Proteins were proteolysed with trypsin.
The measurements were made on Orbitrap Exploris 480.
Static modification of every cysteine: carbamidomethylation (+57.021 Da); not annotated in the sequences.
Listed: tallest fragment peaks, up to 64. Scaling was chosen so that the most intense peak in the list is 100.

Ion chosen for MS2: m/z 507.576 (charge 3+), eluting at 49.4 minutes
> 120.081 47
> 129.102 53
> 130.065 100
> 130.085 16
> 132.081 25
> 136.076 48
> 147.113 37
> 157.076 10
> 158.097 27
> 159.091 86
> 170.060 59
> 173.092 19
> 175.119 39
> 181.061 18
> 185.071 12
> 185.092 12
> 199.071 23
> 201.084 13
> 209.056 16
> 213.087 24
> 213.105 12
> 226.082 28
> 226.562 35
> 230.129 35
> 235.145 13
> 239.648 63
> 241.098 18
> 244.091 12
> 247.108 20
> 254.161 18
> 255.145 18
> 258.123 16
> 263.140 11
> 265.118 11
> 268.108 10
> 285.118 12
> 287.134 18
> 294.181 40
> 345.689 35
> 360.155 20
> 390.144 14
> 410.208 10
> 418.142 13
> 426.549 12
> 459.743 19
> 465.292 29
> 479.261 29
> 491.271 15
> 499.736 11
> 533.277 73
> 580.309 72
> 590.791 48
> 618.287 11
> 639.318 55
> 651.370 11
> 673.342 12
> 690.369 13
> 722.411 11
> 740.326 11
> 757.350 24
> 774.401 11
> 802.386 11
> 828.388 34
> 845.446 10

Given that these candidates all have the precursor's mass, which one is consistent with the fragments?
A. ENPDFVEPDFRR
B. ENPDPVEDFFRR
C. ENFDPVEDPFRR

(A)

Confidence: 99%
Ions assigned: 120.081: immonium F | 175.119: y(1) | 226.082: b(2)-18 | 239.648: y(3)^2 | 244.091: b(2) | 345.689: y(5)^2 | 360.155: int(PDF) | 410.208: y(6)^2 | 426.549: y(10)^3 | 459.743: y(7)^2 | 533.277: y(8)^2 | 590.791: y(9)^2 | 639.318: y(10)^2 | 673.342: y(5)-17 | 690.369: y(5) | 802.386: y(6)-17